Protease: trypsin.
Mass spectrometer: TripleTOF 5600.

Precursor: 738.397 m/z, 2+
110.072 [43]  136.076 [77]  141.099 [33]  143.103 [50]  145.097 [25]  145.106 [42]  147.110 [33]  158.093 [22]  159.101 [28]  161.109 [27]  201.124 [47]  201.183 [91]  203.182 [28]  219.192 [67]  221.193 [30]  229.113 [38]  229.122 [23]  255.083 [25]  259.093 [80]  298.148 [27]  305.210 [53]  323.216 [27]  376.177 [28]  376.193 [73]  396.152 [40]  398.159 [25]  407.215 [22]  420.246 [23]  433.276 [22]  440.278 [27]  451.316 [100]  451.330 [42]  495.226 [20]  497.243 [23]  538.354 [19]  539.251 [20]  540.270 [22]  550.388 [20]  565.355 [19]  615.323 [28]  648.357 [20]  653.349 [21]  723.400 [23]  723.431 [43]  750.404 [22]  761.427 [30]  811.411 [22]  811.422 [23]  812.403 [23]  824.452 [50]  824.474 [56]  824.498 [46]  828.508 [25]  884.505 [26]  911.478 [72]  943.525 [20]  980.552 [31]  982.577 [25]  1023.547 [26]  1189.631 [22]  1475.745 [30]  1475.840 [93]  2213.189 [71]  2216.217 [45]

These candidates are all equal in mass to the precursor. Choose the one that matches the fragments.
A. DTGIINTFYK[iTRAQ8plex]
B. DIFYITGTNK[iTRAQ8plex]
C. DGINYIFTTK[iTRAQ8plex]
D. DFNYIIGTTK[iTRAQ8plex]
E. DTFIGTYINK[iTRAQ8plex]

B
Matches (b and y ions) = 1 for A, 7 for B, 1 for C, 1 for D and 2 for E.

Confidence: 0.99
Peak assignments: y1 (451.316), y2 (565.355), y4 (723.431), y5 (824.474), b2 (229.122), b3 (376.193), b4 (539.251), a2 (201.124), imm(Y) (136.076)